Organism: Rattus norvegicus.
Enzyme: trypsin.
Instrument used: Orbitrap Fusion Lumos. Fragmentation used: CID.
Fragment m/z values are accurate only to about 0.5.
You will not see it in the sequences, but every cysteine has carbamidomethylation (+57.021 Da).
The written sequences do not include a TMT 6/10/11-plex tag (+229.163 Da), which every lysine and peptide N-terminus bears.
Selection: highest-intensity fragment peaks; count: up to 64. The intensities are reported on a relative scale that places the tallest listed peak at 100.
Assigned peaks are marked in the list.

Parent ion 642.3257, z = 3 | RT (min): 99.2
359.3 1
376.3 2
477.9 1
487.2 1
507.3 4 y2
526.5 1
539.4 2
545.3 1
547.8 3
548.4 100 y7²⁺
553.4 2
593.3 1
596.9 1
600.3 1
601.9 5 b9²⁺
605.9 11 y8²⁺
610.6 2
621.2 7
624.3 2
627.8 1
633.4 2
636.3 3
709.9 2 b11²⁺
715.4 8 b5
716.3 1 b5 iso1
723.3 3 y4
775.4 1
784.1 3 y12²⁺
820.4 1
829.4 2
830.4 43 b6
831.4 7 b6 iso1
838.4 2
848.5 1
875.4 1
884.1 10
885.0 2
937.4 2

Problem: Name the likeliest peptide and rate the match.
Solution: EGALDDTRDSEMK - 99%

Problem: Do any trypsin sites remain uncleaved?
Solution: The missed-cleavage count is 1, with no cut after R8.

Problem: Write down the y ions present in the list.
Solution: y2, y4, y7, y8 and y12.

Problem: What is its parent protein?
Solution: Clusterin (Clu, P05371), residues 81 to 93.